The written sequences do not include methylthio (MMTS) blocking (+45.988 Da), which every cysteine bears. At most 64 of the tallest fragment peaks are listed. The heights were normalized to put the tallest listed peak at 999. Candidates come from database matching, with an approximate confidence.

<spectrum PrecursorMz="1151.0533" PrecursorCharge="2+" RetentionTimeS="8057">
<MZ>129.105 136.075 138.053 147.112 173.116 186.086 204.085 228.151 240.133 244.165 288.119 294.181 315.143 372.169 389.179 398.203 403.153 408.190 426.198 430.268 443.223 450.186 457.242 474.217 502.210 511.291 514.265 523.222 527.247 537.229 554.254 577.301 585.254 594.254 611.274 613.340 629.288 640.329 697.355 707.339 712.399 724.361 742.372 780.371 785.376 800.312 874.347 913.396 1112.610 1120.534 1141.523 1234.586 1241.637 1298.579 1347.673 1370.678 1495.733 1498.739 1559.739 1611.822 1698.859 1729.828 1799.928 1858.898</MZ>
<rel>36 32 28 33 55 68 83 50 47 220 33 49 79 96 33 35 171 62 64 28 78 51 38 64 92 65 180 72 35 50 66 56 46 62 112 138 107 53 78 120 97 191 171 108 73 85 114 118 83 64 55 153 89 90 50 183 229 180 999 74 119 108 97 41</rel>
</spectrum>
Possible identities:
1. GSINAEGLPDINWDELM[+15.9949]SVPK: 0.99
Elemental formula: C100H157N25O35S
Error: -3.2 ppm
Share of listed intensity explained: 47%
Cleavages seen: 11 of 20
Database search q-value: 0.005
Neutral mass: 2300.092 Da
Residues whose order the peaks leave open: G1-A5, P9-D10, W13-L16, S18-V19
Assigned peaks: 147.112 y1 | 186.086 NA internal | 240.133 b3-H2O | 244.165 y2 | 426.198 b5-NH3 | 430.268 y4 | 443.223 b5 | 554.254 b6-H2O | 577.301 y5 | 611.274 b7-H2O | 629.288 b7 | 724.361 b8-H2O | 742.372 b8 | 780.371 y13++ | 1120.534 y9 | 1234.586 y10 | 1347.673 y11 | 1495.733 y13-CH4SO | 1559.739 y13 | 1729.828 y15 | 1858.898 y16

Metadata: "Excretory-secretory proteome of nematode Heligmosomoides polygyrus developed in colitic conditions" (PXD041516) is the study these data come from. The origin of the sample is Heligmosomoides polygyrus bakeri. Conditions of this sample: material: excretory-secretory products; time: L4 stage (6 days post infection). The proteins were cleaved with trypsin. The peptides were measured on LTQ Orbitrap Elite.